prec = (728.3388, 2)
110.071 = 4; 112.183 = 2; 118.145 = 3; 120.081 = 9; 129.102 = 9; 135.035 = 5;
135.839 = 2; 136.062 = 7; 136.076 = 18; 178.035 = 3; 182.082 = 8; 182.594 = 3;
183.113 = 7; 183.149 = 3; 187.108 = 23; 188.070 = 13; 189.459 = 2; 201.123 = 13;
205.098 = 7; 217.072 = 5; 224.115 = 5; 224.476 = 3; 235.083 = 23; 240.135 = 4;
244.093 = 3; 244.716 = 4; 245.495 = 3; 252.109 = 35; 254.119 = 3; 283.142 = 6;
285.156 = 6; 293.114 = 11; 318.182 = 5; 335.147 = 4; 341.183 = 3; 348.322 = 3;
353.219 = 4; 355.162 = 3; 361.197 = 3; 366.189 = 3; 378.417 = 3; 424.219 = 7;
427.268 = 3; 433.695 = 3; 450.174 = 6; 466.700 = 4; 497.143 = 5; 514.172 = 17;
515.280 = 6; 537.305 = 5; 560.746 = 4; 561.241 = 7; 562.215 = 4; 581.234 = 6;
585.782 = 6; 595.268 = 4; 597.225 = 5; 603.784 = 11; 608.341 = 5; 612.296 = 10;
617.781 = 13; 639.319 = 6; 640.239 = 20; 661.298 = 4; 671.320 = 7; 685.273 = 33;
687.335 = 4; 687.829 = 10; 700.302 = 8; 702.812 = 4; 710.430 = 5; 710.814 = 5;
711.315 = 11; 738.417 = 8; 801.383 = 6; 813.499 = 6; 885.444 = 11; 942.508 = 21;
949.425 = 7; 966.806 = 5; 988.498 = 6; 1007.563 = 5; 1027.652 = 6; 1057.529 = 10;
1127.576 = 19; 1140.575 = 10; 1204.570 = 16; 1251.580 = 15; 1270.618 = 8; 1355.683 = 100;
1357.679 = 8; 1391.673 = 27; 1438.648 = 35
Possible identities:
  NHM(+15.99)DPDKLNGLW (very high, 99%)
Mods: oxidation on M3 | Chemical formula: C63H94N18O20S | Monoisotopic mass: 1454.6612 Da | Explained intensity: 28% | Backbone bonds with an ion: 6 of 11 | From protein: Torsin-1A-interacting protein 1 (TOR1AIP1, Q5JTV8) | Protein positions: 550-561 | Observed mass: 1454.663 Da | Stretches of unproven order: P5-G10
Peak annotations: [(110.071, "H immonium"), (205.098, "y1"), (224.115, "a2"), (235.083, "b2-NH3"), (252.109, "b2"), (285.156, "internal-LNG"), (318.182, "y2"), (335.147, "b3-CH4SO"), (341.183, "internal-PDK"), (450.174, "b4-CH4SO"), (497.143, "b4-NH3"), (514.172, "b4"), (560.746, "b10-H2O 2+"), (561.241, "b10-NH3 2+"), (617.781, "b11-NH3 2+"), (639.319, "y11-CH4SO 2+"), (671.320, "y11 2+"), (942.508, "y8"), (949.425, "b8-H2O"), (1057.529, "y9"), (1140.575, "y10-CH4SO"), (1204.570, "y10"), (1251.580, "b11")]

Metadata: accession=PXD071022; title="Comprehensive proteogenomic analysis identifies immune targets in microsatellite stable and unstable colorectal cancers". The analysed material came from Homo sapiens. Experimental condition: material: primary tumor tissue (colon); clinical group: colorectal adenocarcinoma; extract: HLA class I peptides (W6/32 immunoprecipitation). Digestion: none; peptides measured without protease treatment. MS/MS acquired on Orbitrap Ascend.